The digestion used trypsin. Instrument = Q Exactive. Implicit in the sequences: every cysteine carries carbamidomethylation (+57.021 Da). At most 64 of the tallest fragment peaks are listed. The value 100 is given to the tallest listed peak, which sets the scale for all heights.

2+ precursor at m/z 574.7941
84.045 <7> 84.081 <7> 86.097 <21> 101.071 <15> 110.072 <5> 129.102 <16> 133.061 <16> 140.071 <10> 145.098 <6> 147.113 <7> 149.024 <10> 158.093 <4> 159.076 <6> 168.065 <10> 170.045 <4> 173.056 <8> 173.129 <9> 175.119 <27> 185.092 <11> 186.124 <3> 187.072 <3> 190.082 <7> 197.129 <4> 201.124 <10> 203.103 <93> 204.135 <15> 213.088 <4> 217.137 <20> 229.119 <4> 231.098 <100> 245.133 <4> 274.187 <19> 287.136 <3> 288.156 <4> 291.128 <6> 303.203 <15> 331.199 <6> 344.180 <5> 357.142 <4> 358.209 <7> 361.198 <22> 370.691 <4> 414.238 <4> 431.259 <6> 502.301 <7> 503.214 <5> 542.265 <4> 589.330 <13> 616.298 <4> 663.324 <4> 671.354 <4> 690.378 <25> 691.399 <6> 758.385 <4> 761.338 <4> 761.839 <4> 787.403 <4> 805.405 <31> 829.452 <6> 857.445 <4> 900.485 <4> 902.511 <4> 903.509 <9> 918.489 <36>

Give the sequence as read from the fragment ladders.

With m/z 574.7941 and charge 2+, the precursor has a neutral mass of 1147.574 Da.

y ions: C-terminus first, starting mass water plus a proton (19.018):
y1 147.113: +128.095 = K
y2 204.135: +57.022 = G
y3 303.203: +99.068 = V
y4 431.259: +128.056 = Q
y5 502.301: +71.042 = A
y6 589.330: +87.029 = S
y7 690.378: +101.048 = T
y8 805.405: +115.027 = D
y9 918.489: +113.084 = L/I
From the last y ion up to MH+: 230.09 = maybe E + T, or M + V; order not shown

The b-ion series, read from the N-terminus, with a start of 1.007 (one proton):
b2 231.098: +230.091 = maybe E + T, or M + V; order not shown
b3 344.180: +113.082 = L/I

These steps get as far as (230.091 Da)LDTSAQVGK, leaving the gaps open. Mass does not tell L from I, so L stands for either.

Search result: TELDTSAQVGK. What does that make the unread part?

230.091 Da is TE, whose residues add up to 230.090.
Total: 1147.572 Da calculated, 1147.574 Da from the precursor.

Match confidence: 0.99
Fragment assignments: 231.098 is b2; 203.103 is a2; 918.489 is y9; 805.405 is y8; 690.378 is y7; 86.097 is immonium L/I; 129.102 is y1-H2O; 101.071 is immonium Q; 204.135 is y2; 303.203 is y3; 589.330 is y6; 201.124 is internal LD-CO; 502.301 is y5; 84.045 is immonium E-H2O; 84.081 is immonium K-NH3; 147.113 is y1; 431.259 is y4; 159.076 is internal SA; 344.180 is b3; 229.119 is internal LD; 900.485 is y9-H2O; 414.238 is y4-NH3; 213.088 is b2-H2O; 186.124 is y2-H2O; 287.136 is internal SAQ